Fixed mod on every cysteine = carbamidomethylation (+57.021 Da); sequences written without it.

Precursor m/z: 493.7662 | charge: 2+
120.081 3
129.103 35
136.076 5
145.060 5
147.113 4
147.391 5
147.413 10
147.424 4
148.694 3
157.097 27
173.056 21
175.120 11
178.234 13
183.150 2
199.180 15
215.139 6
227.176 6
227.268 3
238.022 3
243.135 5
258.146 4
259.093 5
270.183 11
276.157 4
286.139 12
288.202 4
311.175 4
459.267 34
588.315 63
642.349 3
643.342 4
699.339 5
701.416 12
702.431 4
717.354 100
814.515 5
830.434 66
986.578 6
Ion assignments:
129.103	a1
157.097	b1
175.120	y1
215.139	LE-CO internal
243.135	LE internal
259.093	EE internal
270.183	b2
288.202	y2
459.267	y4
588.315	y5
699.339	b6
717.354	y6
830.434	y7
Suggested sequence: (carb)-LLEEGNLR 90%
Molecular formula: C41H71N13O15; Backbone bonds with an ion: 6 of 7

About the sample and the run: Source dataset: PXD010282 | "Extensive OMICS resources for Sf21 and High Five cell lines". Organisms in this study: Spodoptera frugiperda and Trichoplusia ni. Experimental condition: strain: High Five; material: cells; extract: tryptic peptides, high pH reversed-phase prefractionated; method: MaxQuant Andromeda peak list, HCD FTMS. The protease here was trypsin. Processing: isotope clusters collapsed and converted to charge 1; other peaks left as measured.